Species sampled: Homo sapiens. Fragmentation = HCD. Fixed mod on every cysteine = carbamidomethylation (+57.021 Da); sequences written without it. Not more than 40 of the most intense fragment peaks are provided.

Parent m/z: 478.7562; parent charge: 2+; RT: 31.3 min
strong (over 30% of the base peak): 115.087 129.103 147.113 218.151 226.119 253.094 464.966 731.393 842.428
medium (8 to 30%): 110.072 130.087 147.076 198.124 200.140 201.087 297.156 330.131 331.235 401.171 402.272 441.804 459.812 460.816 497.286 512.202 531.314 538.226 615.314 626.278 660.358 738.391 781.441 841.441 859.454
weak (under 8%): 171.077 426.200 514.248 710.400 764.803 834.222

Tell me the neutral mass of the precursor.
The calculation (m/z − 1.00728) × 2 returns 955.498 Da.

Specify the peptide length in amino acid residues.
Its length is 9 residues.

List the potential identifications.
#1 PQAEEALAK [secure, 99%]

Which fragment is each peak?
- 731.393: y7
- 226.119: b2
- 129.103: y1-H2O
- 218.151: y2
- 147.113: y1
- 842.428: y8-NH3
- 402.272: y4
- 198.124: a2
- 297.156: b3
- 130.087: y1-NH3
- 531.314: y5
- 660.358: y6
- 330.131: int. AEE
- 859.454: y8
- 200.140: y2-H2O
- 201.087: int. AE
- 626.278: b6
- 401.171: int. AEEA
- 331.235: y3
- 841.441: y8-H2O
- 426.200: b4